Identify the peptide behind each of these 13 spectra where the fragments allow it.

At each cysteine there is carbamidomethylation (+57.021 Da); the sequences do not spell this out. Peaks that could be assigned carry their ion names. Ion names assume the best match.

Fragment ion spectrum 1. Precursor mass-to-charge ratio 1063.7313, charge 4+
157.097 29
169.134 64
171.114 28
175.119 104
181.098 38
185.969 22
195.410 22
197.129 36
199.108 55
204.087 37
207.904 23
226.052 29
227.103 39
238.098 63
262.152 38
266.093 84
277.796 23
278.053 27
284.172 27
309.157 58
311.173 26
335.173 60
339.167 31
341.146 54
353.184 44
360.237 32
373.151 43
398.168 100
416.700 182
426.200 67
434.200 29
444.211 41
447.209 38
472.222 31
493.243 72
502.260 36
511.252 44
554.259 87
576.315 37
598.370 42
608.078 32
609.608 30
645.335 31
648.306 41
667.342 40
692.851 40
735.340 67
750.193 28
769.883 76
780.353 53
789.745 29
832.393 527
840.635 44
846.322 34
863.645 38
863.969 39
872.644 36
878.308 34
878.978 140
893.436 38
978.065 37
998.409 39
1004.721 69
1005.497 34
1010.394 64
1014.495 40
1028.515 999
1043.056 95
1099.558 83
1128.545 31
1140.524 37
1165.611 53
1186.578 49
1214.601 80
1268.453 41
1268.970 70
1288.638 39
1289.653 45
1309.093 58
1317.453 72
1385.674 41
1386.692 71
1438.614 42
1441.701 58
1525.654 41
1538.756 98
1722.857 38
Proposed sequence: unidentified
Measured neutral mass: 4250.896 Da

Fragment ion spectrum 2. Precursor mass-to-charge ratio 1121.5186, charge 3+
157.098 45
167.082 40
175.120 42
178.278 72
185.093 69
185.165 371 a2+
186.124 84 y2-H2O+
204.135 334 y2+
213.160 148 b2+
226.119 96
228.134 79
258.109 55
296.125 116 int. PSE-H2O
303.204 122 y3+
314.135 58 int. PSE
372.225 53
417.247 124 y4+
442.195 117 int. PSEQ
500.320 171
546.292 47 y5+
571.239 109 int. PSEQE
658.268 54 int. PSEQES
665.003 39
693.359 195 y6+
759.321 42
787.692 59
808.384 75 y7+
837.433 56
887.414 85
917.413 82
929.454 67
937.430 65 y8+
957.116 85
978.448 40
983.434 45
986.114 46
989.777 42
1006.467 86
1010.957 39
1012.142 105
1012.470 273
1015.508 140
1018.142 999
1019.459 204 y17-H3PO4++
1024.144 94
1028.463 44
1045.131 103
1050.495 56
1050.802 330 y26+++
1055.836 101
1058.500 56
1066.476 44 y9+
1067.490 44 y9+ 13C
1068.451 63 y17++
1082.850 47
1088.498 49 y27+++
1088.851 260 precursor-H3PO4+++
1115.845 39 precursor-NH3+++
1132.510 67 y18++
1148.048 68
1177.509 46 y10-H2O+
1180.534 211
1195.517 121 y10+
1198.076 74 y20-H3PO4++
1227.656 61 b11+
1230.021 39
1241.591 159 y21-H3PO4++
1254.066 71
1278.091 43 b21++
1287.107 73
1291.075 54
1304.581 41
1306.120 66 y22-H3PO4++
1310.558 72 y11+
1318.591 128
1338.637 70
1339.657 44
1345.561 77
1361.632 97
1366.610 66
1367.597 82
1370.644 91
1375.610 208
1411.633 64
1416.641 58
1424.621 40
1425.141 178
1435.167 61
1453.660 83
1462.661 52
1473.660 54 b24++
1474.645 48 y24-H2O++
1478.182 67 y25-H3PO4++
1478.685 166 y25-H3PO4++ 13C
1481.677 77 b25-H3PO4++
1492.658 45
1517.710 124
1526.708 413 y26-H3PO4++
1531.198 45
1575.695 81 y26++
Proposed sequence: VLPSEQESTKKPYRIES(ph)DEEEDFENVGK, 0.98
PTMs: phosphorylation on S17 | Measured neutral mass: 3361.534 Da

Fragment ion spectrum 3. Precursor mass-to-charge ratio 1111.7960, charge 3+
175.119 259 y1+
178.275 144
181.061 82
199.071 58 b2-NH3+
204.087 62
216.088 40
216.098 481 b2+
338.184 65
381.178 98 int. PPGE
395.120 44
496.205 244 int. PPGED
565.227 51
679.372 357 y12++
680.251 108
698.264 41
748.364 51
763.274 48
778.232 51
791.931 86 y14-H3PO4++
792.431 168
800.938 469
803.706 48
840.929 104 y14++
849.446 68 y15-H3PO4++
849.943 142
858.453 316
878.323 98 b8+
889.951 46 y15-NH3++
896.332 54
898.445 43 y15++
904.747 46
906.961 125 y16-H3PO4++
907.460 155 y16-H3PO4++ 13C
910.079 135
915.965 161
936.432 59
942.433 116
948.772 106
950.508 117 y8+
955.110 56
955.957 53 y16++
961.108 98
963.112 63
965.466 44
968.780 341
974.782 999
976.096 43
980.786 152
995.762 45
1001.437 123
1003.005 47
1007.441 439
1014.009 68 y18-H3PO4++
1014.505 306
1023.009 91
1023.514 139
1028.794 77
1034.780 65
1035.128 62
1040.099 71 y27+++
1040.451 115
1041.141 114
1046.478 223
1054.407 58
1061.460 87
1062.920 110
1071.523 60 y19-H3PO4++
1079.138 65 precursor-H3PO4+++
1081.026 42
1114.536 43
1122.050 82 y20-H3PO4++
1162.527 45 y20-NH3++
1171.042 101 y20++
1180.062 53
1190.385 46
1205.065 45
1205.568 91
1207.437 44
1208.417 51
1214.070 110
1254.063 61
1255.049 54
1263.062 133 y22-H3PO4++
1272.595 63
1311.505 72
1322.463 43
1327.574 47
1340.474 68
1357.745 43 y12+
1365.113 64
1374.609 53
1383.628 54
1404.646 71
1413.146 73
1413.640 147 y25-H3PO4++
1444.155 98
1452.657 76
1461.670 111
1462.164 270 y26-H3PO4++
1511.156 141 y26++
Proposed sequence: SQPPGEDS(ph)DTDVDDDS(ph)RPPGRPAEVHLER, 0.90; alternatively SQPPGEDSDT(ph)DVDDDS(ph)RPPGRPAEVHLER, 0.05
PTMs: phosphorylation on S8 and phosphorylation on S16 | Measured neutral mass: 3332.366 Da

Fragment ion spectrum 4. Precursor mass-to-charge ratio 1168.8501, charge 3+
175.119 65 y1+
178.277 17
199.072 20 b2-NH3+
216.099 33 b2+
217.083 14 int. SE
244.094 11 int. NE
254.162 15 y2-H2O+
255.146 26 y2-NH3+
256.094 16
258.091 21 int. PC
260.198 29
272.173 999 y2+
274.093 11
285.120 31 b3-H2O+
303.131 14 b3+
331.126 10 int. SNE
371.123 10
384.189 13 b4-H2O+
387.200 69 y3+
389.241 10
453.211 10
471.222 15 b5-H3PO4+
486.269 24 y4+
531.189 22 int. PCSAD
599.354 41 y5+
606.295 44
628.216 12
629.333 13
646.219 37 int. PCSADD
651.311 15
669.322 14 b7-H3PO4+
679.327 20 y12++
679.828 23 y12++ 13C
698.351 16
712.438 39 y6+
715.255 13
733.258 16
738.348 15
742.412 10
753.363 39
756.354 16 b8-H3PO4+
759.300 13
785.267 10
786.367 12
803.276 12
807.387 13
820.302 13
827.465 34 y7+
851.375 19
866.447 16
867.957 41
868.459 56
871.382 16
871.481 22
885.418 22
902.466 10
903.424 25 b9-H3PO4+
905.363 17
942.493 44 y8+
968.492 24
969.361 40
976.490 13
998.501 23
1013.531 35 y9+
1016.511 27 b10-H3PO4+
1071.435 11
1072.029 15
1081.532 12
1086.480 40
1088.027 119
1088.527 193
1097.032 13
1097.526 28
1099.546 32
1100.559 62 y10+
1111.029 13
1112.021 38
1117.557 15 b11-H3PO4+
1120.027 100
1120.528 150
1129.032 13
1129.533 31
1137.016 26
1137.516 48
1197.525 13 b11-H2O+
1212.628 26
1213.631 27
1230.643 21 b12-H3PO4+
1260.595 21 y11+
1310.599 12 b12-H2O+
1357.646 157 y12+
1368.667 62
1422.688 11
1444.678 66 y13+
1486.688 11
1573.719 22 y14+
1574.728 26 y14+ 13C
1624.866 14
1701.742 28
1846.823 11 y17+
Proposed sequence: SQSVS(ph)PTSFLTISNEGSEESPCSADDLLVDPR, 0.70; alternatively SQSVSPTS(ph)FLTISNEGSEESPCSADDLLVDPR, 0.15; alternatively SQSVSPT(ph)SFLTISNEGSEESPCSADDLLVDPR, 0.05
Measured neutral mass: 3503.528 Da

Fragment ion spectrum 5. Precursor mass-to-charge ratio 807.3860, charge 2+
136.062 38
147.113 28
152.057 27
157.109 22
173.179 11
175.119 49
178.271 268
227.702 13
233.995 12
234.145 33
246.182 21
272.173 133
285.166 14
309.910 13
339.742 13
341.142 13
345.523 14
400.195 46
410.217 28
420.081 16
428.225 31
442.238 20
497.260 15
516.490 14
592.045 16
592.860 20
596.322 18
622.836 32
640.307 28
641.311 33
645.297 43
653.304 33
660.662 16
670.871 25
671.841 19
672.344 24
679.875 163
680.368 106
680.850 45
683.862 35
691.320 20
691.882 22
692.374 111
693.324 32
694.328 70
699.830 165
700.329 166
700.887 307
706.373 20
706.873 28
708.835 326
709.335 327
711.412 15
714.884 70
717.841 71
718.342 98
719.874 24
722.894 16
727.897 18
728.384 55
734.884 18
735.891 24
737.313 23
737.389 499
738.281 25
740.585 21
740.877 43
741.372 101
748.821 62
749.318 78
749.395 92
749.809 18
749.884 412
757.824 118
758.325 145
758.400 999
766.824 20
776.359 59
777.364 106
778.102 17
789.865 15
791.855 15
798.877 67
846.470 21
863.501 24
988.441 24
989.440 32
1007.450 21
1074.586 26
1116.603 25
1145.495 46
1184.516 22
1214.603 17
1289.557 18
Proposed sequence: unknown
Measured neutral mass: 1612.757 Da

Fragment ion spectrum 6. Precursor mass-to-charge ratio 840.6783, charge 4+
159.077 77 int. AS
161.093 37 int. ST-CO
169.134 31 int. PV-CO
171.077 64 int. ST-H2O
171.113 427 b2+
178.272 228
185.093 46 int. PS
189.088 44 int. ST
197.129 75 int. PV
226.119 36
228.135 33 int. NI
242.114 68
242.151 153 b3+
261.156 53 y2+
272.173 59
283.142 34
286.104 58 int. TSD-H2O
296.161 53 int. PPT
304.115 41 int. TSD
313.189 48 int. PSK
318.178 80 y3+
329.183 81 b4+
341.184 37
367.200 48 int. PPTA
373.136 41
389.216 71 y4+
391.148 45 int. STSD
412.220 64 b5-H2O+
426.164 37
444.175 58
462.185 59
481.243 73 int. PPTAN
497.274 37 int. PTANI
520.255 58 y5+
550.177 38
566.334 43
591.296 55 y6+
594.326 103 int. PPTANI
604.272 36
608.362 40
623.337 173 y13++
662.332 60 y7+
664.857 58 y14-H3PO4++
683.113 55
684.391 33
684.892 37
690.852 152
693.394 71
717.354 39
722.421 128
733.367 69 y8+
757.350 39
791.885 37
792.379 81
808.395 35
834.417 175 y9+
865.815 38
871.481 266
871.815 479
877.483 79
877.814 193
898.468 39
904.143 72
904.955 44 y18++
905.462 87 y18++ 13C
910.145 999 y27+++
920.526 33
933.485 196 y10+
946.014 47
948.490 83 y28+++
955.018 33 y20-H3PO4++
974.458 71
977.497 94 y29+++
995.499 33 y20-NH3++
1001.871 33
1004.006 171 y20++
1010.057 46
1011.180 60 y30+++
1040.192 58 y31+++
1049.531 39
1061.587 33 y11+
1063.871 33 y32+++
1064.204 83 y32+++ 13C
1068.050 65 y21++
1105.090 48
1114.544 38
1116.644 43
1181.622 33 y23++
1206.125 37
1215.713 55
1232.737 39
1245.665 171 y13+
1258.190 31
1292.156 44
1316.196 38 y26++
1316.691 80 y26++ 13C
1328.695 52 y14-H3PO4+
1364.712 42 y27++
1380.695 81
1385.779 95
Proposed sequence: GIASTSDPPTANIKPTPVVST(ph)PSKVTAAAMAGNK, 0.90; alternatively GIASTSDPPTANIKPTPVVS(ph)TPSKVTAAAMAGNK, 0.05
PTMs: phosphorylation on T21 | Measured neutral mass: 3358.684 Da

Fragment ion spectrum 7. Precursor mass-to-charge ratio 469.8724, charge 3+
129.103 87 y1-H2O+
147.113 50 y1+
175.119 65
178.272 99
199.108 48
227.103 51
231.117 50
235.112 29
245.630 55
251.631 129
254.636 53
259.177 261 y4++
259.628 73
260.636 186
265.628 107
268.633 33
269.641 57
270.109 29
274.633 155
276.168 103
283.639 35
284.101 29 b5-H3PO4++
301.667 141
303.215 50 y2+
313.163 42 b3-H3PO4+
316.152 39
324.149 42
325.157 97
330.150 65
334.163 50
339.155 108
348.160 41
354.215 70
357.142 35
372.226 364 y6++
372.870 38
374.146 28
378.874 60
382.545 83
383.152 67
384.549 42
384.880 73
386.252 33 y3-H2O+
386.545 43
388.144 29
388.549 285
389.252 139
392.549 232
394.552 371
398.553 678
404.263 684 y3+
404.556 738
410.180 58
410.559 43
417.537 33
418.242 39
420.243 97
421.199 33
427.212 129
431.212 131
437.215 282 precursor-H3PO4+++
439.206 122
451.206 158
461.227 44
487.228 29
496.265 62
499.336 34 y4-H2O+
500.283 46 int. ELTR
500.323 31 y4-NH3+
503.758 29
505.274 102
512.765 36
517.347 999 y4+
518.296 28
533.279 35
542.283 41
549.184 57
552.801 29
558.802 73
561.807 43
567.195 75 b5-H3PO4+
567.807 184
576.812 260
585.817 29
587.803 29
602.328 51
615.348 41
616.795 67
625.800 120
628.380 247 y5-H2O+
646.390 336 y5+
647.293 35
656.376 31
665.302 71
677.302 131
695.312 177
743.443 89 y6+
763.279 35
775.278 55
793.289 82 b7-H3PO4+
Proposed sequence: SS(ph)RSS(ph)PELTRK, 0.35; alternatively S(ph)SRSS(ph)PELTRK, 0.30; alternatively SSRS(ph)S(ph)PELTRK, 0.10; alternatively S(ph)SRS(ph)SPELTRK, 0.10
Measured neutral mass: 1406.595 Da

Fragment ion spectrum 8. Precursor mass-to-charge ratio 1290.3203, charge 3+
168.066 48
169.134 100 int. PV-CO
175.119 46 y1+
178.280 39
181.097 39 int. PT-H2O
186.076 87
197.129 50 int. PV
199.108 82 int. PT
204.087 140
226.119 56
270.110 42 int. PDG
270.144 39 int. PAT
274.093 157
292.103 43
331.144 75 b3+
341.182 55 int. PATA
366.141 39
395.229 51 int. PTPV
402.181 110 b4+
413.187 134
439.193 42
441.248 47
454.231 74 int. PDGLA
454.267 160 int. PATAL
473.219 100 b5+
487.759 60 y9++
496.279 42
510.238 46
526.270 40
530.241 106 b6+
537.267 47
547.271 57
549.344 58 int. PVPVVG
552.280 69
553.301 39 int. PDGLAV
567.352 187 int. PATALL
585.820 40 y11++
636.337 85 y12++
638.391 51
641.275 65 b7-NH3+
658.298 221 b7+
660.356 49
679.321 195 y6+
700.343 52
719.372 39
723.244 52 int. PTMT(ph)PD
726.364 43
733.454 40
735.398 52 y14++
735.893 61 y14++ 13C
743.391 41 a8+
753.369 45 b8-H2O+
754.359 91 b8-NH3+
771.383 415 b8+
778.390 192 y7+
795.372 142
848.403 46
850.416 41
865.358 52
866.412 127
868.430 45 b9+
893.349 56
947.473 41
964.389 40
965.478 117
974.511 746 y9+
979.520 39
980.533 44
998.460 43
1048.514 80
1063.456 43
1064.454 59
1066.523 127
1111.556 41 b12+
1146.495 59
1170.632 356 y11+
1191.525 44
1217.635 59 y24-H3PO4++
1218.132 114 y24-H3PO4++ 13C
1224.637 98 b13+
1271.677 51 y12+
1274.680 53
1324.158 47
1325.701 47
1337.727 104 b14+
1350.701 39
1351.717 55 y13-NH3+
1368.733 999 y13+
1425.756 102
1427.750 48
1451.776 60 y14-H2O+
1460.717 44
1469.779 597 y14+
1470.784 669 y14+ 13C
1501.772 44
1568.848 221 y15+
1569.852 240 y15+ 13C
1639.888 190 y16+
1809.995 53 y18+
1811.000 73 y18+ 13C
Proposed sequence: AMQAAGQIPATALLPTMT(ph)PDGLAVTPTPVPVVGSQMTR, 0.80; alternatively AMQAAGQIPATALLPT(ph)MTPDGLAVTPTPVPVVGSQMTR, 0.20
Measured neutral mass: 3867.939 Da

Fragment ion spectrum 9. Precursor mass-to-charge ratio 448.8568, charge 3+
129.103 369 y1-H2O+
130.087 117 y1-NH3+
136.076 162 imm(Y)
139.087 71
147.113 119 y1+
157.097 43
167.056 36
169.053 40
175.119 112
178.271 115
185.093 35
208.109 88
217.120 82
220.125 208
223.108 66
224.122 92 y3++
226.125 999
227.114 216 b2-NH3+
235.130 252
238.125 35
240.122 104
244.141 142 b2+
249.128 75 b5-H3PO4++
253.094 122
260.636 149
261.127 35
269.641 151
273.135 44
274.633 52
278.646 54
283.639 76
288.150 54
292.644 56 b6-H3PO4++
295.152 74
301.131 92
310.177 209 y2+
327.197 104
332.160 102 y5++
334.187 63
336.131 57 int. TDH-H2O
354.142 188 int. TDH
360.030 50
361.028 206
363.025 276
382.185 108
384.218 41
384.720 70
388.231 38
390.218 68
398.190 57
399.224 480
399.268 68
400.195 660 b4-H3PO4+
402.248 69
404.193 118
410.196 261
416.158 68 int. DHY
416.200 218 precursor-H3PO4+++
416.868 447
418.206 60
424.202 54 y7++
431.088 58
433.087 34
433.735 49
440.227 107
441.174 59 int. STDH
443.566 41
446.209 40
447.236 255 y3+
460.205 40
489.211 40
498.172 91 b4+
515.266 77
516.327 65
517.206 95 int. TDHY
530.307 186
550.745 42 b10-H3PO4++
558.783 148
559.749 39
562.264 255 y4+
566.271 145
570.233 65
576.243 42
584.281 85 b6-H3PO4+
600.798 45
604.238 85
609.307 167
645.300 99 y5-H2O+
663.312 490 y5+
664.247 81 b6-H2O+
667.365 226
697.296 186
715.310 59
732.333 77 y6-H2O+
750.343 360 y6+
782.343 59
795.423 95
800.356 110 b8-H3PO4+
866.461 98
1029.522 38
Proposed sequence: SRSS(ph)PSTDHYK, 0.65; alternatively SRS(ph)SPSTDHYK, 0.35
Measured neutral mass: 1343.549 Da

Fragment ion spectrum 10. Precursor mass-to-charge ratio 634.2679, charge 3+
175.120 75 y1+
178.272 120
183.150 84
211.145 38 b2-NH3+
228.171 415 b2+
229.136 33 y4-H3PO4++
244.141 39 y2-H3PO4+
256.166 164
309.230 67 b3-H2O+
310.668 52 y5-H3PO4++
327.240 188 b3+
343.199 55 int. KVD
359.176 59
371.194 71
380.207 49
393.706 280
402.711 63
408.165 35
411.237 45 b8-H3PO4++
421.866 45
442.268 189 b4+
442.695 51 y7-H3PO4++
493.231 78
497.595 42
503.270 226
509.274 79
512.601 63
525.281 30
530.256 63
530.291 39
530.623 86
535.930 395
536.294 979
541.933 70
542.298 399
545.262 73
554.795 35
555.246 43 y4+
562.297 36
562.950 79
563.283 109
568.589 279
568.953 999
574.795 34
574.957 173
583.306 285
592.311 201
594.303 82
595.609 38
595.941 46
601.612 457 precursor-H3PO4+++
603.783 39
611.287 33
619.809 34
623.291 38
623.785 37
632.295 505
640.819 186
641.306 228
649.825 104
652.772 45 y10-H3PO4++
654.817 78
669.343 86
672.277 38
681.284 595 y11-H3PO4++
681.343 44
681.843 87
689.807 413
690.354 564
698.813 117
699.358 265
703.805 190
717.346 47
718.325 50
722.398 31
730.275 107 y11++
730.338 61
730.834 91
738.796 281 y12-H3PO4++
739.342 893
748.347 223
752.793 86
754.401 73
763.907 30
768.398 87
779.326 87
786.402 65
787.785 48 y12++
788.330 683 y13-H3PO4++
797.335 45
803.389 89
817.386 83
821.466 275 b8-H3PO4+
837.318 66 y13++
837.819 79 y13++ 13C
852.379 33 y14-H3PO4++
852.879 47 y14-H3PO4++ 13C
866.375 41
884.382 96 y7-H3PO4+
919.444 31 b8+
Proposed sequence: VKVDGPRS(ph)PS(ph)YGRS(ph)R, 0.95
PTMs: phosphorylation on S8, phosphorylation on S10 and phosphorylation on S14 | Measured neutral mass: 1899.782 Da

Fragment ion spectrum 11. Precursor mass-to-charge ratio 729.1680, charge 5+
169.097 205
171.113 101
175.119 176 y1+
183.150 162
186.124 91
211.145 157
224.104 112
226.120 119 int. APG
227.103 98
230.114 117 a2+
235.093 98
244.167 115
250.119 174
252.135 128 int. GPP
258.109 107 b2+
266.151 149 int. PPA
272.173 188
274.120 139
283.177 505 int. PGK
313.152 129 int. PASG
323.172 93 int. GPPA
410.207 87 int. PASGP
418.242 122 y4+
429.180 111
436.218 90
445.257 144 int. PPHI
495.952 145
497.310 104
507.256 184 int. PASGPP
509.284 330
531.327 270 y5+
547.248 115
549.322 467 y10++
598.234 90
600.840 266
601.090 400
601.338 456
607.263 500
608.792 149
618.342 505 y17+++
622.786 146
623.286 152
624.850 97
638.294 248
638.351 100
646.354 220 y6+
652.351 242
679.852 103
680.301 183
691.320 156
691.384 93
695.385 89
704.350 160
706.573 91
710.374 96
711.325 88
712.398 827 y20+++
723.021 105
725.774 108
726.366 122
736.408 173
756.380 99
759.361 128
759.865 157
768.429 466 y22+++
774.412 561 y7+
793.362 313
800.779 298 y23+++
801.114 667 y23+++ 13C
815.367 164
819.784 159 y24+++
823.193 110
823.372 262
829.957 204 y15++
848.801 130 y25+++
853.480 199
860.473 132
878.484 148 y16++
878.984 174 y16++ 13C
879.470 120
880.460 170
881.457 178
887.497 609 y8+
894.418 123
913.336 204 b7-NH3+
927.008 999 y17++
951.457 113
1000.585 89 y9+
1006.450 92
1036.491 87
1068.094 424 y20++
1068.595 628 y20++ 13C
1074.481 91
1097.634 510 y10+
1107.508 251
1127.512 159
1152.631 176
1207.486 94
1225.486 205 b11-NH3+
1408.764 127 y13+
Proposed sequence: QES(ph)FTKEPASGPPAPGKPPHISSHPLLQDLAATR, 0.65; alternatively QESFT(ph)KEPASGPPAPGKPPHISSHPLLQDLAATR, 0.20; alternatively QESFTKEPAS(ph)GPPAPGKPPHISSHPLLQDLAATR, 0.10
Measured neutral mass: 3640.804 Da

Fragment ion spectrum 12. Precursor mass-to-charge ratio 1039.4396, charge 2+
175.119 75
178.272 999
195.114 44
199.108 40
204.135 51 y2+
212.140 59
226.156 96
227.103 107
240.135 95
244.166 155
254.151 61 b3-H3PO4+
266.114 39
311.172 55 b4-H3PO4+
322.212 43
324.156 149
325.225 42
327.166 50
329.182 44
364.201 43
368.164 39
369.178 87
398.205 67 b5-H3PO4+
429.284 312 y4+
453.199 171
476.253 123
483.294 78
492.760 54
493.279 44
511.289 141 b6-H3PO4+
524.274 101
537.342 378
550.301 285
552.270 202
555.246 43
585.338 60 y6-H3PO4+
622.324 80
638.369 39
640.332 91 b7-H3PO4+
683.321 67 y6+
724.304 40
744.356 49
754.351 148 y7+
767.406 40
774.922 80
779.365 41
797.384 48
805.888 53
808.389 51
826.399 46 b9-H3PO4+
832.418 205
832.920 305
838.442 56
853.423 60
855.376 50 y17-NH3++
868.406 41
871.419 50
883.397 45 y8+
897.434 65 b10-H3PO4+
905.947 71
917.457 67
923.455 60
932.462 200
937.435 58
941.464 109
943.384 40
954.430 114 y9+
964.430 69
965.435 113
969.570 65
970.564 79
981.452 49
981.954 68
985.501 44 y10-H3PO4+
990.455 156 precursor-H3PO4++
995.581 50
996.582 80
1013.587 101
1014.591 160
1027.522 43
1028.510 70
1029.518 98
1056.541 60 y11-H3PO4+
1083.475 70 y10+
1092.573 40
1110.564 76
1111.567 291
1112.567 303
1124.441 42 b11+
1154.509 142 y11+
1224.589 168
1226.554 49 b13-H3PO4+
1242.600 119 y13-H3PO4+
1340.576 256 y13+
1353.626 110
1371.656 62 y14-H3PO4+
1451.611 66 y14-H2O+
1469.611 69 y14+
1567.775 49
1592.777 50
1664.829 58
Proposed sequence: AS(ph)LGSLEGEAEAEASS(ph)PKGK, 0.45; alternatively ASLGS(ph)LEGEAEAEASS(ph)PKGK, 0.40; alternatively AS(ph)LGSLEGEAEAEAS(ph)SPKGK, 0.05; alternatively ASLGS(ph)LEGEAEAEAS(ph)SPKGK, 0.05
Measured neutral mass: 2076.865 Da

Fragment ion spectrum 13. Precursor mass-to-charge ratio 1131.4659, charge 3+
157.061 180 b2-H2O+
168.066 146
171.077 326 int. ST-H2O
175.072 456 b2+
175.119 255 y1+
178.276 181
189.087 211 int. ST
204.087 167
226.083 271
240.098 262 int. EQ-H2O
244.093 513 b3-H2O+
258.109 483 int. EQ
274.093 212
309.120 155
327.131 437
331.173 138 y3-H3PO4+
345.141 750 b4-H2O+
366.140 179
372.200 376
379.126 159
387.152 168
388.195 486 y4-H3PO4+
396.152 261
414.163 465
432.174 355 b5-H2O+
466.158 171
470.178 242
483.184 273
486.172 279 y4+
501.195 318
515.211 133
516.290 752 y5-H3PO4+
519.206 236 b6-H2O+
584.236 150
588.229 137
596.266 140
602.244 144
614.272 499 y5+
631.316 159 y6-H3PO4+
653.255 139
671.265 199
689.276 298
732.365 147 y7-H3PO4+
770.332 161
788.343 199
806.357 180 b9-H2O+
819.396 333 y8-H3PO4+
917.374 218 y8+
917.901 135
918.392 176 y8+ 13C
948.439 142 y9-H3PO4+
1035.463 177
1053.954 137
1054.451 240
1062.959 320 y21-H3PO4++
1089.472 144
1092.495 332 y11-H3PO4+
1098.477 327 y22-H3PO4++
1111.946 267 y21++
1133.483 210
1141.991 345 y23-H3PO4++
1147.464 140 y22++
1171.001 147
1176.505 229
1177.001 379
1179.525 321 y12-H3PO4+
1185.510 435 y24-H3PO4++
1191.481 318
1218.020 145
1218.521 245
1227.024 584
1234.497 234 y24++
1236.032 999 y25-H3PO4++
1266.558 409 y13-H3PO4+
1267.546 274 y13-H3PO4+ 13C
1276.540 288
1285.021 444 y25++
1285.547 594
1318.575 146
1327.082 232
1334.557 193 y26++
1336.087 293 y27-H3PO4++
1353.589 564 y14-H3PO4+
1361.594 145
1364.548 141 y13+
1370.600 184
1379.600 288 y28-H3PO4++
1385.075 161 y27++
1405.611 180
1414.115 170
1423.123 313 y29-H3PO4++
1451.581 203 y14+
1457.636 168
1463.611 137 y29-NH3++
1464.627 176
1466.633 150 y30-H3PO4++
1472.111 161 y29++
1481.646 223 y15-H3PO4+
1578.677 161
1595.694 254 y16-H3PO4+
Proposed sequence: SSSTSSSTVTSSAGSEQQNQSSSGSESTDKGSS(ph)R, 0.55; alternatively SSSTSSSTVTSSAGSEQQNQSSSGSESTDKGS(ph)SR, 0.40
Measured neutral mass: 3391.376 Da

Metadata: The study covers Saccharomyces cerevisiae and Homo sapiens. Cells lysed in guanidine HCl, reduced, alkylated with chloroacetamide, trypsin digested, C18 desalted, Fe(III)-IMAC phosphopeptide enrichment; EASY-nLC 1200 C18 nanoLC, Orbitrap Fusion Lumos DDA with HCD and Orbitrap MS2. MS used: Orbitrap Fusion Lumos.